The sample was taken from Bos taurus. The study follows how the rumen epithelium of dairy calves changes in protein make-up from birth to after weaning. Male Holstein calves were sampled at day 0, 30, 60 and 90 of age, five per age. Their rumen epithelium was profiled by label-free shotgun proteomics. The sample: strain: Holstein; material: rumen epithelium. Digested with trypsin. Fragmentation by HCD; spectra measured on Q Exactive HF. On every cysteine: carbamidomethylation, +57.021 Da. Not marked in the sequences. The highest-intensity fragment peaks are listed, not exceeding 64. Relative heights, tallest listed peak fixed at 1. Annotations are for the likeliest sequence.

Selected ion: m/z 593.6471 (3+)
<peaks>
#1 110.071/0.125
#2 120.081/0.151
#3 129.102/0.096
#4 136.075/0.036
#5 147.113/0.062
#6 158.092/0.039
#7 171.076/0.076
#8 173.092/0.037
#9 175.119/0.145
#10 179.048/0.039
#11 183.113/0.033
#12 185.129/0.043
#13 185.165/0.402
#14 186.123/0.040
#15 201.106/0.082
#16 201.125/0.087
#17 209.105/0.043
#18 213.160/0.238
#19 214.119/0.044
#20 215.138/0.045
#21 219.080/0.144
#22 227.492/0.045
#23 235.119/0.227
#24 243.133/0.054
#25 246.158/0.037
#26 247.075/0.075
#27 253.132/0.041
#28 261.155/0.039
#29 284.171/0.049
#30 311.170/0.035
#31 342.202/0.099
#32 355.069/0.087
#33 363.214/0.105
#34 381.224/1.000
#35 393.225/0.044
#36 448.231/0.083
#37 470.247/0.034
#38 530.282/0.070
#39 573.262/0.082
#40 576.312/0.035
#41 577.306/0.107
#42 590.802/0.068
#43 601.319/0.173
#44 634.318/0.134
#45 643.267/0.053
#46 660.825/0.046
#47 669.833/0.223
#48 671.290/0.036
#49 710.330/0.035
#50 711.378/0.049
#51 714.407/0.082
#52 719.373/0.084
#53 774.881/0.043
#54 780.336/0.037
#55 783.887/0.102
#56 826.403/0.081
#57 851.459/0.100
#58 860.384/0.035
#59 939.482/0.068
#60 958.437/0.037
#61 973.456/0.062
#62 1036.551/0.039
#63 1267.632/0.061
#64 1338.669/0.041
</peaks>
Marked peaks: 175.119 -> y1 | 246.158 -> y2 | 393.225 -> y3 | 530.282 -> y4 | 601.319 -> y5 | 714.407 -> y6 | 851.459 -> y7 | 1036.551 -> y9 | 590.802 -> y11²⁺ | 1267.632 -> y12 | 634.318 -> y12²⁺ | 1338.669 -> y13 | 669.833 -> y13²⁺ | 719.373 -> y14²⁺ | 783.887 -> y15²⁺ | 213.160 -> b2 | 342.202 -> b3 | 158.092 -> y1-NH3 | 660.825 -> y13-H2O²⁺ | 774.881 -> y15-H2O²⁺ | 185.165 -> a2 | 185.129 -> int IA | 209.105 -> int AH | 215.138 -> int LE-CO | 243.133 -> int LE | 110.071 -> Imm-H | 120.081 -> Imm-F
Sequence: VLEVASGSGQHIAHFAR
ID confidence: almost certain, 99%
Molecular formula: C78H123N25O23 | Theoretical neutral mass: 1777.9224 Da | Bonds covered: 13 of 16 | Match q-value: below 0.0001 | Stretches of unproven order: V1-L2, G7-S8, G9-Q10